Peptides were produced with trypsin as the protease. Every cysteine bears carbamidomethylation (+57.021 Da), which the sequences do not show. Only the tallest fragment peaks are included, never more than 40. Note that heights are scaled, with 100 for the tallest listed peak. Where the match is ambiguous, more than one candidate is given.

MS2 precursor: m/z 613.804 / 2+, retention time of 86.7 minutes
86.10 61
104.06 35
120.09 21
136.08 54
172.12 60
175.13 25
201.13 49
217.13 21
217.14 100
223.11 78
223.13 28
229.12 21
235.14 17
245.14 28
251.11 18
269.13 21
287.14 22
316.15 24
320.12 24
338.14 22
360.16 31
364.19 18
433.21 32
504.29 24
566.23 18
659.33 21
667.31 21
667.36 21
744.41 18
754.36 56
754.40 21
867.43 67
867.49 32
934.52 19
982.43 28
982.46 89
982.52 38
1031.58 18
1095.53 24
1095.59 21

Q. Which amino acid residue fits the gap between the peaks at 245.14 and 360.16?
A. Difference 115.02, in line with aspartate (D) (residue mass 115.03).

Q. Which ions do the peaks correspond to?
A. 504.29 -> y4, 667.36 -> y5, 754.36 -> y6, 867.43 -> y7, 982.46 -> y8, 1095.59 -> y9, 245.14 -> b2, 360.16 -> b3, 287.14 -> y2-NH3, 217.13 -> a2, 316.15 -> internal DLS, 320.12 -> internal SYS-H2O, 338.14 -> internal SYS, 364.19 -> internal LSY, 136.08 -> immonium Y

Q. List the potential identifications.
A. MLDLSYSLER, 0.99